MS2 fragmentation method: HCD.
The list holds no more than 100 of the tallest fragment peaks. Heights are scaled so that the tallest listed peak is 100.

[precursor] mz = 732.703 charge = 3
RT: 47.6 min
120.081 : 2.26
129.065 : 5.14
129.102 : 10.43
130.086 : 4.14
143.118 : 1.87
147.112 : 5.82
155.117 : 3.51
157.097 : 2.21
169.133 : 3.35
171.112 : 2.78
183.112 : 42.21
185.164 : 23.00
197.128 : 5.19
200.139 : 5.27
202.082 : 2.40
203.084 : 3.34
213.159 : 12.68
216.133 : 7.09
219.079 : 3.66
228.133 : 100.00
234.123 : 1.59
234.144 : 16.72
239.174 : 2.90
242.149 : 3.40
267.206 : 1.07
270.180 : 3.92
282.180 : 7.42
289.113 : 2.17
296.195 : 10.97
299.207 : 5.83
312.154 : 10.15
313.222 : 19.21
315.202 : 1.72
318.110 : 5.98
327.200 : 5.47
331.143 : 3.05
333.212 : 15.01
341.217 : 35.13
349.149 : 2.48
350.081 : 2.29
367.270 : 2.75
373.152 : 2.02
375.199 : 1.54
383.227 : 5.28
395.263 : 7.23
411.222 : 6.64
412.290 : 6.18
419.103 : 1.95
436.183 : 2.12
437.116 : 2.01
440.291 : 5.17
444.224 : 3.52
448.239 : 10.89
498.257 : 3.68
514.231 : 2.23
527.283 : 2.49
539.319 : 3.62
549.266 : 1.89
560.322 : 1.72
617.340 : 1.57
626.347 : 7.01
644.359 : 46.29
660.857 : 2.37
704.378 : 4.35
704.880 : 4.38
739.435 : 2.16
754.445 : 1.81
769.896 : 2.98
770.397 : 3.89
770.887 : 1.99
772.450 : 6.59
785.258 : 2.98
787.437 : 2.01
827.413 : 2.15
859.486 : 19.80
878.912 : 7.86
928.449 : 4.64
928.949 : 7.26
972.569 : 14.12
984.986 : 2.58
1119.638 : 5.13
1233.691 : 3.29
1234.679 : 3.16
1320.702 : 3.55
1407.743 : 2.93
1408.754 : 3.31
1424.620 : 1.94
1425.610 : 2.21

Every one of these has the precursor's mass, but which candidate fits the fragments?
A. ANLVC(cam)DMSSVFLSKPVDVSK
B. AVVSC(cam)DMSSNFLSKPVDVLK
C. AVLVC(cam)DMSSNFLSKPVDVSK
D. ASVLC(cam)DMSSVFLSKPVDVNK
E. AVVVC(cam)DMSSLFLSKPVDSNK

Answer: C
b and y ions with a match: 10 for A, 3 for B, 18 for C, 1 for D and 4 for E.

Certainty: very high, 98%
Assignments:
Imm-F	120.081
y1-H2O	129.102
y1-NH3	130.086
a2	143.118
y1	147.112
b2	171.112
y2-H2O	216.133
y2	234.144
int SSN	289.113
int PVD	312.154
y3-H2O	315.202
y3	333.212
int SNF	349.149
int NFL	375.199
int PVDV	411.222
int SSNF	436.183
y4	448.239
int PVDVS	498.257
y10^2+	560.322
y11^2+	617.340
y6-H2O	626.347
y6	644.359
y12^2+	660.857
y13^2+	704.378
y13^2+ isotope	704.880
y7-H2O	754.445
y14^2+	769.896
y14^2+ isotope	770.397
y7	772.450
y15^2+	827.413
y8	859.486
y9	972.569
y10	1119.638
y12	1320.702
y13	1407.743
y13 isotope	1408.754